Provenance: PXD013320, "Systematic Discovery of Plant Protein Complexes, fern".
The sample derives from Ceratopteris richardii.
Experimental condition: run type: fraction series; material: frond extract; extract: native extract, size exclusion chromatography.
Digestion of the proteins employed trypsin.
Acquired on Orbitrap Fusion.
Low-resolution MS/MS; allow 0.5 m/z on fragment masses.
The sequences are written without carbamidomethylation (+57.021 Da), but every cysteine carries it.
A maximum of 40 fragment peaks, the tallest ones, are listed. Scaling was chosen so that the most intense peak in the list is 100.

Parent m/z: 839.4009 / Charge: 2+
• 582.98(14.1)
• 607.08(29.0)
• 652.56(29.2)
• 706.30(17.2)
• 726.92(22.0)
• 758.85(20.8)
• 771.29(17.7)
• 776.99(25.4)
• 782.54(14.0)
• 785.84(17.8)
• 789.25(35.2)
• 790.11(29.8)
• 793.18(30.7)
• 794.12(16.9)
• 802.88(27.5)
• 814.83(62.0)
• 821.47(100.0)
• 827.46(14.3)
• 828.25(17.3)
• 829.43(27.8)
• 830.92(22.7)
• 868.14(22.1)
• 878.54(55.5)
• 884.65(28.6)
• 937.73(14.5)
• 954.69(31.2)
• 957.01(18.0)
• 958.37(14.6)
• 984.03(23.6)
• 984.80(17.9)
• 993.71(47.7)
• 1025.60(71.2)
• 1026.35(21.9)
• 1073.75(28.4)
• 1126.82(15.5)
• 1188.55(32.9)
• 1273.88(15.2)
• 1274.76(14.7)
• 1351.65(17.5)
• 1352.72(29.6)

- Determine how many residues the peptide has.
  The peptide is 15 residues long.

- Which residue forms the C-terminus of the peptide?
  The residue is arginine (R).

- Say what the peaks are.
  y7 (821.47), y8 (878.54), y9 (1025.60), y10 (1188.55), y11 (1351.65), b7-H2O (782.54)

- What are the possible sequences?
  - ALAAYYFGSEEAMVR | 99%

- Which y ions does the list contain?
  y7, y8, y9, y10 and y11.

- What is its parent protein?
  Uncharacterized protein (KP509_02G041000, A0A8T2VC86), residues 655 to 669 (shared; other genes: 1).

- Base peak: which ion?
  The identity of the m/z 821.47 peak is y7: the last 7 residues (SEEAMVR), charge 1+.

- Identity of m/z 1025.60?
  The signal at m/z 1025.60 is annotated y9: the last 9 residues (FGSEEAMVR), charge 1+.